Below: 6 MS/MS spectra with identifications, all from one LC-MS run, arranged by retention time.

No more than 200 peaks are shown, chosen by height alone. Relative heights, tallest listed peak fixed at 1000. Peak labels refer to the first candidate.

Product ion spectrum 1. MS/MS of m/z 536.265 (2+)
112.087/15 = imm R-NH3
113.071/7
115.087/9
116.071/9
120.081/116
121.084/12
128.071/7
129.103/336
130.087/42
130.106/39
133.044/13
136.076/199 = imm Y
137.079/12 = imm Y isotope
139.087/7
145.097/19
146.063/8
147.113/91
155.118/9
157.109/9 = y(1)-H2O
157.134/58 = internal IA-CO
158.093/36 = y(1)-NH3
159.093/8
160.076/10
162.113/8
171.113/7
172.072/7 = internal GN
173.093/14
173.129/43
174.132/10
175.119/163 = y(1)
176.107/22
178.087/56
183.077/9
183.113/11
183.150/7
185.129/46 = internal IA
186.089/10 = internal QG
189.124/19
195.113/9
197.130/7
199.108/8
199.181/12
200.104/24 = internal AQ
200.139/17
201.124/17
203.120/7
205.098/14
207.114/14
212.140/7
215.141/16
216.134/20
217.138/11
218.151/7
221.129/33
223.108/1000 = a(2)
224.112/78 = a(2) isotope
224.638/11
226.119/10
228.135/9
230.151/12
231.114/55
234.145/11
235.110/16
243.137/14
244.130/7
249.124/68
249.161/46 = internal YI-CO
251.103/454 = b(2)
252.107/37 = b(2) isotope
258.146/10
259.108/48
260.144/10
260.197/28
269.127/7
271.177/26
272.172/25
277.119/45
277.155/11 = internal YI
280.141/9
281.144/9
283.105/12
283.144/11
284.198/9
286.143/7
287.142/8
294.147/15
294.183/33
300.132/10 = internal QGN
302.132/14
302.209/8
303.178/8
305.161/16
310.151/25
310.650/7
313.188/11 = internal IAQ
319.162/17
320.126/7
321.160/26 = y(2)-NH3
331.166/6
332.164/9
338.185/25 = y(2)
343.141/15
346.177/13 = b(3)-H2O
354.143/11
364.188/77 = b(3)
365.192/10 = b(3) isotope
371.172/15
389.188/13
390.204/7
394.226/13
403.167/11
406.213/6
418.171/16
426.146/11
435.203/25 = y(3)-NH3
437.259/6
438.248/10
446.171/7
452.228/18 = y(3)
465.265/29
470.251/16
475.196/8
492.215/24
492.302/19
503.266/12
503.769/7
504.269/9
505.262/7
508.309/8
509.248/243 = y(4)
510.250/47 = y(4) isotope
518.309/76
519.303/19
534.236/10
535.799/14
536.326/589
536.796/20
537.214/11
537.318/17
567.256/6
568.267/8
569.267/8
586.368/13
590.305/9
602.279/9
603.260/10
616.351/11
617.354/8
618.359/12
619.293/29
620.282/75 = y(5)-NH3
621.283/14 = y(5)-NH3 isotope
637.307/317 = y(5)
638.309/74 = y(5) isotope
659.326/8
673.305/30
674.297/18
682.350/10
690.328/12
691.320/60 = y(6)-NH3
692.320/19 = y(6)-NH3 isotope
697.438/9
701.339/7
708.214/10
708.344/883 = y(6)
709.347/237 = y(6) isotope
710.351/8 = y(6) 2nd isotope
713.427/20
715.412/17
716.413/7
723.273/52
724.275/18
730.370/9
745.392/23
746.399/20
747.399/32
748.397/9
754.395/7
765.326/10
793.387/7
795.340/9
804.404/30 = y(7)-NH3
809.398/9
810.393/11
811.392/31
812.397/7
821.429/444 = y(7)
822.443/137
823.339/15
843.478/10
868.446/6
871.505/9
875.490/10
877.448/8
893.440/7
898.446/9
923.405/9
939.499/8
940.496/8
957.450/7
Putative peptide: SYIAQGNYR (confidence 0.99)

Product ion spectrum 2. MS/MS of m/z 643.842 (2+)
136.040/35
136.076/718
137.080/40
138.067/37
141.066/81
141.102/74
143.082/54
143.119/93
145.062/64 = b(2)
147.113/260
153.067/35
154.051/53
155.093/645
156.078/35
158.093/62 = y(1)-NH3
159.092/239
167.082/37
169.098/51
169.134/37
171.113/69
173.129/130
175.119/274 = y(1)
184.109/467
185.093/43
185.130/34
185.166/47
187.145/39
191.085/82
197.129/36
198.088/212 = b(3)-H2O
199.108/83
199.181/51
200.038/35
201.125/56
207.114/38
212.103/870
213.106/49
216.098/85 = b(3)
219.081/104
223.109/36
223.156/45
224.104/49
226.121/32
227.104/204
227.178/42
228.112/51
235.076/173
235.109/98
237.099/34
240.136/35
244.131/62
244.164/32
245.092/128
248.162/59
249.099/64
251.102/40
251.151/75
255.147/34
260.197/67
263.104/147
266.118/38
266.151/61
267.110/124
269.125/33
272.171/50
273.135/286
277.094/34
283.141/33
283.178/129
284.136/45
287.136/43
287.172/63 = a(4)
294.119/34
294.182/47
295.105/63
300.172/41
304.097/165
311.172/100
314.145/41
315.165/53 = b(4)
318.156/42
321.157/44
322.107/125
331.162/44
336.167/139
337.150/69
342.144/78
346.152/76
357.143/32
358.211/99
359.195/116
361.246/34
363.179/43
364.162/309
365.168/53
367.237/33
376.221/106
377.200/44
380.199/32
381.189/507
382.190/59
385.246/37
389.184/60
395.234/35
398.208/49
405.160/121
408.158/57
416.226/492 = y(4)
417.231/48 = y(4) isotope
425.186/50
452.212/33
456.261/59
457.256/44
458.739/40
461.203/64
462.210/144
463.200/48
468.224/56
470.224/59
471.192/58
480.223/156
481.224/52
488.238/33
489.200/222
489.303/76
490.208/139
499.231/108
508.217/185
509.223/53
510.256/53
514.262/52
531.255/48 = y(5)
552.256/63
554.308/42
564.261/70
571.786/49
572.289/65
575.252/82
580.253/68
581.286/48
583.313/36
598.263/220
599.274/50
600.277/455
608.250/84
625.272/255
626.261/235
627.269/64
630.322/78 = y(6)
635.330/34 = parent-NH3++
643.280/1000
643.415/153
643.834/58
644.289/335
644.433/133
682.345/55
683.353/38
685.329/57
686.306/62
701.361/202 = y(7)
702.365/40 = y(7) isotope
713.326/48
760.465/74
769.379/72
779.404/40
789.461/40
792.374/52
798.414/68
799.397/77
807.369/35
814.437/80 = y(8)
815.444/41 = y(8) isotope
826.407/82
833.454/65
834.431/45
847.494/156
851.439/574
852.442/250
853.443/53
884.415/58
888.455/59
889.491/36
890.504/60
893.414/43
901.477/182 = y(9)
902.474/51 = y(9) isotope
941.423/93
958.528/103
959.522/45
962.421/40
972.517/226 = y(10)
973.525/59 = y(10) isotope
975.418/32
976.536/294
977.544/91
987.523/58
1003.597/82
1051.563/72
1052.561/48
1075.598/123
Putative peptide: GSAVASLAVDPSGR (confidence 0.90)

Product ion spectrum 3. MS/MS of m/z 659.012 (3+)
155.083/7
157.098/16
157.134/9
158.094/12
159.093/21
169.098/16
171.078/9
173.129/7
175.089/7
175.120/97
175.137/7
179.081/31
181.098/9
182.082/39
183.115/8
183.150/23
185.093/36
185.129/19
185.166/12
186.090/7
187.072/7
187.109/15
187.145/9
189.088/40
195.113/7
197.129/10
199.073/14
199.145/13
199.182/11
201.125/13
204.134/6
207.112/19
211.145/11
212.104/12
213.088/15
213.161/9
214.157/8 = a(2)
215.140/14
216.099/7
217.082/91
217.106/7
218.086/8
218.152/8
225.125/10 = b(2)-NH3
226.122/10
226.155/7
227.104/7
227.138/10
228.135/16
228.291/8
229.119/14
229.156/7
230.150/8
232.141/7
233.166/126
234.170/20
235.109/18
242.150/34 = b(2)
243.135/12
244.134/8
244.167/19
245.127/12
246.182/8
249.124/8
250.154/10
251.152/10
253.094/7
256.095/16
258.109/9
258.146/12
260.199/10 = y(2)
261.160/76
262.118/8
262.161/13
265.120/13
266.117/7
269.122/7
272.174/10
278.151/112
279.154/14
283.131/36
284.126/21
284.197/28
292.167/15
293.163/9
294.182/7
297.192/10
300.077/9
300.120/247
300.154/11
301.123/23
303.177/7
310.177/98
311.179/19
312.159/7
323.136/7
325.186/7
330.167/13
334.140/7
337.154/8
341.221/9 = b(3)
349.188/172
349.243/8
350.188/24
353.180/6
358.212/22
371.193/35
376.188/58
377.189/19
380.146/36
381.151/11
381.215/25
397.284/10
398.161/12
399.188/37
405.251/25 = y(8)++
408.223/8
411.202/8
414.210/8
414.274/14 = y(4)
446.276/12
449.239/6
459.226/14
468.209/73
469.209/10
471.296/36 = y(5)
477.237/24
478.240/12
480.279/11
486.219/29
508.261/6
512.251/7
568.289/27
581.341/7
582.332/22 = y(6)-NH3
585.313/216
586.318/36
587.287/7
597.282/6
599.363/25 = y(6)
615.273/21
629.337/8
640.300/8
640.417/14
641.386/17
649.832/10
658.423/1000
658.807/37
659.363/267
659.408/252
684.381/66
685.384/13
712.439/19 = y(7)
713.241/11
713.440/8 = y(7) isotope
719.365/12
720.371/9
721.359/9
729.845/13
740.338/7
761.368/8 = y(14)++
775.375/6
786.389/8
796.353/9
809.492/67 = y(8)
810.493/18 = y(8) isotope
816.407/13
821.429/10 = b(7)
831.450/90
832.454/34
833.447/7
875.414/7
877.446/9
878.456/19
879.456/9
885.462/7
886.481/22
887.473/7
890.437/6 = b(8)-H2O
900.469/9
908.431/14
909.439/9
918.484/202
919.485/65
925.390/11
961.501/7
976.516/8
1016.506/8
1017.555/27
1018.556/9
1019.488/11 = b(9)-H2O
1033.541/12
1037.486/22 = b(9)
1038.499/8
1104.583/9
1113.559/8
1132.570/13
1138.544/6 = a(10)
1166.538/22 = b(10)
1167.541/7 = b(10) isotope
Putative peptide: IQVLHDDSEEPLQGPGIK (confidence 0.90)

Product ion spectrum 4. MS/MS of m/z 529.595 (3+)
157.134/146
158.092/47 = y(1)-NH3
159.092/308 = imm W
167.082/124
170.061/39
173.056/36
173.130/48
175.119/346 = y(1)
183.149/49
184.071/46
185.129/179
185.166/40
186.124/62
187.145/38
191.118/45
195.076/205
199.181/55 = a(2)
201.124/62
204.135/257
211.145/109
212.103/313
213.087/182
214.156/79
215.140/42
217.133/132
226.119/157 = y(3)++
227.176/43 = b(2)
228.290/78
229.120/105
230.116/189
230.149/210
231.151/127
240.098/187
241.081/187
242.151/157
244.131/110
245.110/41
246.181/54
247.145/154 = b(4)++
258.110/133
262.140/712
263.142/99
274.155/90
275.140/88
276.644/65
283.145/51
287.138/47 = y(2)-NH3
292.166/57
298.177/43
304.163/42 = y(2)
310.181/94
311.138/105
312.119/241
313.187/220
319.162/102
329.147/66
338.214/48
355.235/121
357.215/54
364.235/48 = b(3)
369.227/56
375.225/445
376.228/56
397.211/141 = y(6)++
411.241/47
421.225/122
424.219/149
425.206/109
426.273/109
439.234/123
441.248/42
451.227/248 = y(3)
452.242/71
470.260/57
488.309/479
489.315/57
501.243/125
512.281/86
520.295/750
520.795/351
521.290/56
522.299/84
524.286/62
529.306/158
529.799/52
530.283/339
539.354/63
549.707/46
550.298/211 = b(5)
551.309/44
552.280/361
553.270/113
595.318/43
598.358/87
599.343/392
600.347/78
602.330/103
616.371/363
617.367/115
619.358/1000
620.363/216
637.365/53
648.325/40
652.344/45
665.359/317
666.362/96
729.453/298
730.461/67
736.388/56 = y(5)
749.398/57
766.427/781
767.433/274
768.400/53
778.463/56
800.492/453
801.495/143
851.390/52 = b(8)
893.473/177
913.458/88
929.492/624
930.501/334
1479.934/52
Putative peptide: LLHEGEDGWVFER (confidence 0.90)
Probably co-isolated: KYFPLSFR (2+, m/z 529.30): 292.166: b(2) | 439.234: b(3) | 619.358: y(5) | 766.427: y(6) | 929.492: y(7)

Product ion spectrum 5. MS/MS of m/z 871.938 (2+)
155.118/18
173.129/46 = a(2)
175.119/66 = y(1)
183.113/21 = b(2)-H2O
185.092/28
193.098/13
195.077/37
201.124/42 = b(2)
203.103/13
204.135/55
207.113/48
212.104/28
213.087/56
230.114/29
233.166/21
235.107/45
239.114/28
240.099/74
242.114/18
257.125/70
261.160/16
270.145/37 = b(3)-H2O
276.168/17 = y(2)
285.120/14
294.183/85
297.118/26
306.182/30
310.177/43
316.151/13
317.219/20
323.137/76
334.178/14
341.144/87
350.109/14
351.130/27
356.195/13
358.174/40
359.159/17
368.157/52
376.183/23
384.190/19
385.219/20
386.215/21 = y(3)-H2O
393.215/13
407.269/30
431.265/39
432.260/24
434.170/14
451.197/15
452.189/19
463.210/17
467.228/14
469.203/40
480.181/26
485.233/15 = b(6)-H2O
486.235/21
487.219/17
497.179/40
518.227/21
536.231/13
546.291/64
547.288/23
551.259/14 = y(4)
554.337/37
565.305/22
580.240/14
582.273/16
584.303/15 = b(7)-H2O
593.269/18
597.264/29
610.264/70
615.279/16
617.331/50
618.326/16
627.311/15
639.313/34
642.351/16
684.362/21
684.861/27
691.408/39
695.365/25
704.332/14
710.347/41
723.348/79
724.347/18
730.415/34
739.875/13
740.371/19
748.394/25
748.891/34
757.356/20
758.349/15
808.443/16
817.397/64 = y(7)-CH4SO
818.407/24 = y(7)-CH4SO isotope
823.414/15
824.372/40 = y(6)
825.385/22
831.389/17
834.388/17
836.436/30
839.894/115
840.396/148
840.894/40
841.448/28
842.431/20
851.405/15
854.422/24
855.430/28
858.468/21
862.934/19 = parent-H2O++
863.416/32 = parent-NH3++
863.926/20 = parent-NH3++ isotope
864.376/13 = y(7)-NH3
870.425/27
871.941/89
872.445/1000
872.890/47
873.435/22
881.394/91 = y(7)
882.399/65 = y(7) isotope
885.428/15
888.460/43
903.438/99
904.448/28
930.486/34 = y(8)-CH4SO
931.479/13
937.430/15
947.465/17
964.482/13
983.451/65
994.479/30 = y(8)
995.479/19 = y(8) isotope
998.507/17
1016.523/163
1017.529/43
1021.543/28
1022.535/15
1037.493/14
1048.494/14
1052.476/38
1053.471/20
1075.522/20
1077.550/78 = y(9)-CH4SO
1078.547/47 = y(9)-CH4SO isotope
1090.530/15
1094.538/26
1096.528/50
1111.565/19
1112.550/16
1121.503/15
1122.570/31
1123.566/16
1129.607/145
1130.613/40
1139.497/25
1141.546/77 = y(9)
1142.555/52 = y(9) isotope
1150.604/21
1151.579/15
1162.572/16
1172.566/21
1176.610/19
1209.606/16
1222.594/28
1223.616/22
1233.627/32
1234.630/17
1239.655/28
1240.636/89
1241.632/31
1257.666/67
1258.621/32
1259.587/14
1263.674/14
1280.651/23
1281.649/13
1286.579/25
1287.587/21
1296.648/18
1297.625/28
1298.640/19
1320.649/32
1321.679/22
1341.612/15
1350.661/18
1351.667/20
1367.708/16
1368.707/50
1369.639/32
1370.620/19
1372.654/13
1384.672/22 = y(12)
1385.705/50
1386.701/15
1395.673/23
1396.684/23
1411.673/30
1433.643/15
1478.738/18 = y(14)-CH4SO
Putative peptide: VTSASGVFLGSWM[+15.9949]QTR (confidence 0.90)

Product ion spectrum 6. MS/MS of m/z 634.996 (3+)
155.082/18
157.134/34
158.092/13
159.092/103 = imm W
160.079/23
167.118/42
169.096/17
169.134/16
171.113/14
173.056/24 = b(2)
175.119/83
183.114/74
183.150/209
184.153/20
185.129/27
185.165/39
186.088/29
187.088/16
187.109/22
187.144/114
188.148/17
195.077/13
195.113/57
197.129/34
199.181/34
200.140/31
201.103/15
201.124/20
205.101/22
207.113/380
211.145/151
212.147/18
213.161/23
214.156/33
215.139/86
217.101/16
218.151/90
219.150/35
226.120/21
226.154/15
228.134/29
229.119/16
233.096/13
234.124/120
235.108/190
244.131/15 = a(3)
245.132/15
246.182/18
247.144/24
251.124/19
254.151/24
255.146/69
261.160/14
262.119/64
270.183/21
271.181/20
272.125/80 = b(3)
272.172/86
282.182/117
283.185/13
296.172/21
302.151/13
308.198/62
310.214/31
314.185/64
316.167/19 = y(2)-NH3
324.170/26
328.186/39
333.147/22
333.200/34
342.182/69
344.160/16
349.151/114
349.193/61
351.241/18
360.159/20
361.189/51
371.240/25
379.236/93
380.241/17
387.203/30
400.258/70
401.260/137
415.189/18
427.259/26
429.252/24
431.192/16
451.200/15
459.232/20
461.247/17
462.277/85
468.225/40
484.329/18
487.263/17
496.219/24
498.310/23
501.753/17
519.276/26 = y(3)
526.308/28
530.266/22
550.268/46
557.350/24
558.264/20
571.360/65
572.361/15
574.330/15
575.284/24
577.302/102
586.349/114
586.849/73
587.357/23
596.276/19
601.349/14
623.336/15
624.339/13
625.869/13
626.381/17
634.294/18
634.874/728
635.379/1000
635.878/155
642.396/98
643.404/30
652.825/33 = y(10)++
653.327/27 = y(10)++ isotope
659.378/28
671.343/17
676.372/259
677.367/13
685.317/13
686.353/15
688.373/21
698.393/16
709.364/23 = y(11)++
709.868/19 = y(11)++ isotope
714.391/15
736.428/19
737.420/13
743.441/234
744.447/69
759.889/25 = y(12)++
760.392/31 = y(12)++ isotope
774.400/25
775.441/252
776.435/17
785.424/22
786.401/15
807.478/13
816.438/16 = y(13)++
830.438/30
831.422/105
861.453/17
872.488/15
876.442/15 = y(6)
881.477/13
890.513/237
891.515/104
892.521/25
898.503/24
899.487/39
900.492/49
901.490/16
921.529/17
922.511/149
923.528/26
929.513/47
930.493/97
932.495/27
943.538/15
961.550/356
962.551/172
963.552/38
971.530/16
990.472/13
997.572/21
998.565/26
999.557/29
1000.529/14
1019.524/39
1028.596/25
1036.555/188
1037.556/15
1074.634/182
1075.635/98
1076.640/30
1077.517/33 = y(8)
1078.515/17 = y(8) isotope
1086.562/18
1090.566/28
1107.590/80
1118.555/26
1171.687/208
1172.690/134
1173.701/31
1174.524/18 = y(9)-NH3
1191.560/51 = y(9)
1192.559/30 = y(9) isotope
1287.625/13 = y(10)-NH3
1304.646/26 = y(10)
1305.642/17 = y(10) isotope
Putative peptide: GDVLTLLNSNNKDWWK (confidence 0.90)

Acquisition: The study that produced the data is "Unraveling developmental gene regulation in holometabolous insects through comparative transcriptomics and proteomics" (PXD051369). Sample organism: Bombyx mori. Sample details: material: whole animal; time: pupa, day 3 post-pupation; stage: pupa. The digestion used trypsin. Mass spectrometer Orbitrap Exploris 480, fragmentation HCD.